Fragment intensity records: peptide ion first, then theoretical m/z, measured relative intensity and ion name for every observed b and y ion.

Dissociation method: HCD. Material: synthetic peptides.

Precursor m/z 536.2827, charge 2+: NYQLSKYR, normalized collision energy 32
pk 175.1190 12 (y1)
pk 278.1135 26 (b2)
pk 338.1823 14 (y2)
pk 397.7296 20 (y6(2+))
pk 406.1721 34 (b3)
pk 466.2773 10 (y3)
pk 479.2613 54 (y7(2+))
pk 519.2562 14 (b4)
pk 553.3093 68 (y4)
pk 666.3933 92 (y5)
pk 794.4519 100 (y6)
pk 957.5153 6 (y7)

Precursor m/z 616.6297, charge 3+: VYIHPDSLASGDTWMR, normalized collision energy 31
pk 175.1190 28 (y1)
pk 263.1390 13 (b2)
pk 297.1469 3 (y4(2+))
pk 306.1594 14 (y2)
pk 406.7005 6 (b7(2+))
pk 426.6871 5 (y7(2+))
pk 462.2056 2 (y8(2+))
pk 463.2425 6 (b8(2+))
pk 492.2387 31 (y3)
pk 513.2820 32 (b4)
pk 593.2864 59 (y4)
pk 668.3035 3 (y12(2+))
pk 708.3134 29 (y5)
pk 725.3617 6 (b6)
pk 736.8330 5 (y13(2+))
pk 765.3348 71 (y6)
pk 793.3750 5 (y14(2+))
pk 812.3937 41 (b7)
pk 852.3669 100 (y7)
pk 874.9067 5 (y15(2+))
pk 923.4040 44 (y8)
pk 925.4778 38 (b8)
pk 996.5149 23 (b9)
pk 1083.5470 3 (b10)
pk 1123.5200 4 (y10)
pk 1238.5470 2 (y11)
pk 1255.5953 2 (b12)
pk 1335.5997 13 (y12)

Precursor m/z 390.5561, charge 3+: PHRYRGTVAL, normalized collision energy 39
pk 132.1019 100 (y1)
pk 203.1390 16 (y2)
pk 235.1190 33 (b2)
pk 355.6959 15 (b5(2+))
pk 384.2066 14 (b6(2+))
pk 391.2201 16 (b3)
pk 434.7305 63 (b7(2+))
pk 484.2647 40 (b8(2+))
pk 519.7832 4 (b9(2+))
pk 536.8041 4 (y9(2+))
pk 554.2834 3 (b4)
pk 767.4059 2 (b6)
pk 868.4537 9 (b7)
pk 967.5220 6 (b8)

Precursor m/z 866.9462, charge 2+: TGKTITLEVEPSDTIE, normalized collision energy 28
pk 148.0604 12 (y1)
pk 261.1445 38 (y2)
pk 287.1714 8 (b3)
pk 362.1922 6 (y3)
pk 388.2191 9 (b4)
pk 422.7424 1 (b8(2+))
pk 472.2766 2 (b9(2+))
pk 477.2191 3 (y4)
pk 501.3031 26 (b5)
pk 536.7979 3 (b10(2+))
pk 564.2512 2 (y5)
pk 585.3243 3 (b11(2+))
pk 602.3508 18 (b6)
pk 661.3039 100 (y6)
pk 686.3538 8 (b13(2+))
pk 715.4349 33 (b7)
pk 736.8776 36 (b14(2+))
pk 790.3465 22 (y7)
pk 793.4196 5 (b15(2+))
pk 844.4775 22 (b8)
pk 889.4149 3 (y8)
pk 943.5459 35 (b9)
pk 1018.4575 5 (y9)
pk 1072.5885 72 (b10)
pk 1131.5416 2 (y10)
pk 1169.6412 2 (b11)
pk 1232.5892 2 (y11)
pk 1256.6732 4 (b12)
pk 1371.7002 8 (b13)
pk 1472.7479 17 (b14)